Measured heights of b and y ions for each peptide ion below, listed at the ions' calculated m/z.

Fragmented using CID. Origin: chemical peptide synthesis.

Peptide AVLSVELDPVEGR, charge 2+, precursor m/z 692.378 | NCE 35
232.1404 47 y(2)
284.1969 60 b(3)
336.6692 5 y(6)(2+)
361.1830 51 y(3)
371.2289 31 b(4)
393.2112 5 y(7)(2+)
457.7325 78 y(8)(2+)
460.2514 11 y(4)
470.2973 96 b(5)
550.7828 72 y(10)(2+)
557.3042 408 y(5)
607.3248 276 y(11)(2+)
672.3311 666 y(6)
712.4240 180 b(7)
785.4152 289 y(7)
827.4509 239 b(8)
914.4578 999 y(8)
924.5037 8 b(9)
1013.5262 130 y(9)
1023.5721 43 b(10)
1100.5582 124 y(10)
1152.6146 54 b(11)
1209.6361 12 b(12)
1213.6423 29 y(11)

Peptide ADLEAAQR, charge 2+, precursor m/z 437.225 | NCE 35
175.1190 101 y(1)
187.0713 53 b(2)
223.1295 5 y(4)(2+)
300.1554 59 b(3)
303.1775 61 y(2)
344.1928 225 y(6)(2+)
374.2146 138 y(3)
401.7063 75 y(7)(2+)
429.1980 999 b(4)
445.2518 245 y(4)
500.2351 82 b(5)
571.2722 54 b(6)
574.2944 184 y(5)
687.3784 102 y(6)
699.3308 62 b(7)
802.4053 12 y(7)

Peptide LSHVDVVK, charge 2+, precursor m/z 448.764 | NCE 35
147.1128 49 y(1)
201.1234 23 b(2)
219.1290 1 b(4)(2+)
246.1812 16 y(2)
280.1761 1 y(5)(2+)
338.1823 49 b(3)
345.2496 93 y(3)
348.7056 999 y(6)(2+)
375.7109 2 b(7)(2+)
392.2216 338 y(7)(2+)
437.2507 26 b(4)
460.2766 53 y(4)
552.2776 76 b(5)
559.3450 166 y(5)
651.3461 36 b(6)
696.4039 123 y(6)
750.4145 91 b(7)
783.4359 41 y(7)

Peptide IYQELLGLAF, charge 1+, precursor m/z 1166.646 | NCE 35
350.2074 1 y(3)
405.2133 4 b(3)
407.2289 1 y(4)
520.3130 5 y(5)
534.2559 12 b(4)
633.3970 12 y(6)
647.3399 38 b(5)
760.4240 91 b(6)
762.4396 5 y(7)
817.4454 175 b(7)
890.4982 14 y(8)
930.5295 622 b(8)
1001.5666 999 b(9)
1053.5615 3 y(9)

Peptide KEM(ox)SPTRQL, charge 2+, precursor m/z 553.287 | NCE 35
258.1448 109 b(2)
259.1583 72 y(4)(2+)
260.1605 97 y(2)
307.6847 33 y(5)(2+)
345.6600 10 b(6)(2+)
351.2007 40 y(6)(2+)
405.1802 104 b(3)
416.2616 239 y(3)
423.7105 288 b(7)(2+)
424.7184 22 y(7)(2+)
487.7398 451 b(8)(2+)
489.2397 137 y(8)(2+)
492.2122 201 b(4)
517.3093 76 y(4)
589.2650 31 b(5)
614.3621 812 y(5)
690.3127 80 b(6)
701.3940 724 y(6)
846.4138 259 b(7)
848.4294 859 y(7)
977.4720 999 y(8)

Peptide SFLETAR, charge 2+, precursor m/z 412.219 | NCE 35
175.1190 8 y(1)
235.1077 419 b(2)
246.1561 20 y(2)
295.1689 77 y(5)(2+)
347.2037 95 y(3)
348.1918 159 b(3)
368.7030 22 y(6)(2+)
476.2463 291 y(4)
477.2344 95 b(4)
578.2820 13 b(5)
589.3304 999 y(5)
649.3192 6 b(6)
736.3988 4 y(6)

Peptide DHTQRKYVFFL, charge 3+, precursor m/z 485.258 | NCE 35
253.0931 73 b(2)
279.1703 73 y(2)
319.6539 6 b(5)(2+)
354.1408 24 b(3)
383.7014 22 b(6)(2+)
465.2330 18 b(7)(2+)
482.1994 1 b(4)
514.7672 68 b(8)(2+)
525.3071 10 y(4)
550.8162 6 y(8)(2+)
588.3015 172 b(9)(2+)
601.3400 125 y(9)(2+)
661.8356 999 b(10)(2+)
669.8695 5 y(10)(2+)
688.3705 2 y(5)
766.3954 3 b(6)
816.4655 1 y(6)
929.4588 1 b(7)
972.5665 1 y(7)
1028.5272 1 b(8)